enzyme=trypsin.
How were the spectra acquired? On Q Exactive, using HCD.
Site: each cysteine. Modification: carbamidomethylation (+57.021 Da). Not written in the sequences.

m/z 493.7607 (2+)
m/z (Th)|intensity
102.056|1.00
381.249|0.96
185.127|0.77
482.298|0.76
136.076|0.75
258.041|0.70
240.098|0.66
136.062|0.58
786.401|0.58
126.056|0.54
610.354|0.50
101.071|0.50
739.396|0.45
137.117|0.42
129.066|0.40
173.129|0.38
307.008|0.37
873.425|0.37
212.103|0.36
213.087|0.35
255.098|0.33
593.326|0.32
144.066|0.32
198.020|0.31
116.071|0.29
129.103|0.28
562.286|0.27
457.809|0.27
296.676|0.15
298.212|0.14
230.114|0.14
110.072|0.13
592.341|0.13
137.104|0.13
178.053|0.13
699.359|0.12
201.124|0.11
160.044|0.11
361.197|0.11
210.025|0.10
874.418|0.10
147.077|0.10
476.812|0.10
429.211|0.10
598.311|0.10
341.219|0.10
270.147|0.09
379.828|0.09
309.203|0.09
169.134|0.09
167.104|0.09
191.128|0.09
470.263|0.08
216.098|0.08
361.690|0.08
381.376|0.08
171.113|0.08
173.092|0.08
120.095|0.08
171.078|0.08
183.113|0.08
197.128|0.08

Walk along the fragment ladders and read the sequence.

The precursor m/z of 493.7607 at charge 2+ translates to a neutral mass of 985.507 Da.

Reading the y ions from the C-terminus, with water plus a proton (19.018) as the start:
y1 185.127: +166.109 = R(+10.01)
y ion 341.219: +156.092 = possibly R, or G + V
y ion 470.263: +129.044 = E
y ion 598.311: +128.048 = Q
y ion 699.359: +101.048 = T
y ion 786.401: +87.042 = S
y ion 873.425: +87.024 = S
The whole peptide (MH+) lies 113.09 above the last y ion, matching L/I

What the steps support is LSSTQE<gap 156.092>R[Label:13C(6)15N(4)]; they leave the rest open. Mass does not tell L from I, so L stands for either.

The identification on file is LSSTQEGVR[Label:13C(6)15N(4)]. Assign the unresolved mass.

156.092 Da is GV, whose residues add up to 156.090.
Calculated mass 985.507 Da; observed 985.507 Da.

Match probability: 99%
Peaks accounted for: 102.056 [imm E]; 185.127 [y1]; 786.401 [y7]; 101.071 [imm Q]; 173.129 [a2]; 873.425 [y8]; 699.359 [y6]; 201.124 [b2]; 598.311 [y5]; 341.219 [y3]; 270.147 [b3-H2O]; 470.263 [y4]; 183.113 [b2-H2O]